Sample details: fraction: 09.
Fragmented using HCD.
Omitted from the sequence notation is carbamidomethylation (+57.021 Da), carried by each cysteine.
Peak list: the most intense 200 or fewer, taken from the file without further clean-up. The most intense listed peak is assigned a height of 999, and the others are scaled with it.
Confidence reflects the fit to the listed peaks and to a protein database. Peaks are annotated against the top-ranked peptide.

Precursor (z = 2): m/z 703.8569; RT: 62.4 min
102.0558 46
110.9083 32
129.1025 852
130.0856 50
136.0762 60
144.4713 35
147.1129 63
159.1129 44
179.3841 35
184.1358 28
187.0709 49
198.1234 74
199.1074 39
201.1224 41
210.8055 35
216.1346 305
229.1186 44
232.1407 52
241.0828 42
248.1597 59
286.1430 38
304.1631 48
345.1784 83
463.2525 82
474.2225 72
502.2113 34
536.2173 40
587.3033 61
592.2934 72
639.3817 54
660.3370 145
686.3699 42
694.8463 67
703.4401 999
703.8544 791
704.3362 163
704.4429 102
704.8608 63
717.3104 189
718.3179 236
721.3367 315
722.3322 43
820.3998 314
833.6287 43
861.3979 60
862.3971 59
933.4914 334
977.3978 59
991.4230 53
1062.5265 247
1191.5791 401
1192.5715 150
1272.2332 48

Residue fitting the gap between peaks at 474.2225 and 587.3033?
A gap of 113.0808 fits leucine or isoleucine (L/I), residue mass 113.0841.

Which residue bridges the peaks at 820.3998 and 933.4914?
With a residue mass of 113.0841, leucine or isoleucine (L/I) matches the gap of 113.0916.

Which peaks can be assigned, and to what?
129.1025 is y(1)-H2O, 703.8544 is p++, 1191.5791 is y(10), 933.4914 is y(8), 721.3367 is y(6), 820.3998 is y(7), 216.1346 is b(2), 1062.5265 is y(9), 660.3370 is y(11)++, 345.1784 is b(3), 463.2525 is y(4), 198.1234 is b(2)-H2O, 474.2225 is b(4), 592.2934 is y(5), 694.8463 is p-H2O++, 147.1129 is y(1), 587.3033 is b(5), 248.1597 is y(2), 130.0856 is y(1)-NH3, 102.0558 is imm(E), 229.1186 is VE internal, 686.3699 is b(6), 201.1224 is VE-CO internal, 199.1074 is b(2)-NH3

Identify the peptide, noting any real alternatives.
  SKEELVEESQTK | 99%

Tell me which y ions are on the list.
y1, y2, y4, y5, y6, y7, y8, y9, y10 and y11.

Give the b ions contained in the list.
b2, b3, b4, b5 and b6.

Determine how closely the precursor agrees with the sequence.
Calculation gives m/z 703.8541, hence an error of +4.0 ppm.

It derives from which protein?
Pseudouridine-5'-phosphatase (PUDP, Q08623), residues 70 to 81.